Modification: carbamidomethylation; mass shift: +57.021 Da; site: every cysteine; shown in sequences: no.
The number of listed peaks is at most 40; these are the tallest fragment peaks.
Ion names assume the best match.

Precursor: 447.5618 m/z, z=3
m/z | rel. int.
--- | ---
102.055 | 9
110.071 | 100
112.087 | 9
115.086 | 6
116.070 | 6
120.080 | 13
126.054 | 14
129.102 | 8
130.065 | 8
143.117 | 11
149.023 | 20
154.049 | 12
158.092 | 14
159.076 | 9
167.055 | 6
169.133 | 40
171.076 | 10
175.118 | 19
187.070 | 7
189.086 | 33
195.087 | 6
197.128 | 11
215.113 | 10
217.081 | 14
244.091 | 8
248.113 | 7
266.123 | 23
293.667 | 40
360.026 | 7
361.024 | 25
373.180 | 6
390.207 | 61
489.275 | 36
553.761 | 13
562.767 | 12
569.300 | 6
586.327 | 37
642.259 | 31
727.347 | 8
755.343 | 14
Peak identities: y1 +R at 175.118, y4 +GTG at 390.207, y5 +V at 489.275, y6 +P at 586.327, y6^2 at 293.667, b3 +AGH at 266.123, b7 at 642.259, b8 +I at 755.343, y1-NH3 at 158.092, y2-NH3 at 215.113, y4-NH3 at 373.180, y6-NH3 at 569.300, b3-H2O at 248.113, a8 at 727.347, int. GT at 159.076, int. PV-CO at 169.133, int. GH at 195.087, int. PV at 197.128, imm(H) at 110.071, imm(R-NH3) at 112.087, imm(F) at 120.080
Candidates, best first:
1. AGHFDGGIPVGTGR (confidence 90%)
Formula: C58H89N19O18
Precursor error: +0.2 ppm
Bond coverage: 6 of 13
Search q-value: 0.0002
Order taken from the database: A1-H3, F4-G7, G11-G13

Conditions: The sample derives from Brugia malayi. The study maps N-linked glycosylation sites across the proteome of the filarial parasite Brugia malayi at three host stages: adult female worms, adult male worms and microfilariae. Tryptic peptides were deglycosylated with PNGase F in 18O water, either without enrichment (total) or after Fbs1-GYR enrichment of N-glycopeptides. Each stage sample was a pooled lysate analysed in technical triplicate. Sample details: material: whole worms; time: adult male; treatment: PNGase F deglycosylation in 18O water; extract: total tryptic peptides (no enrichment). Proteins were proteolysed with trypsin. Mass spectrometer used: Q Exactive.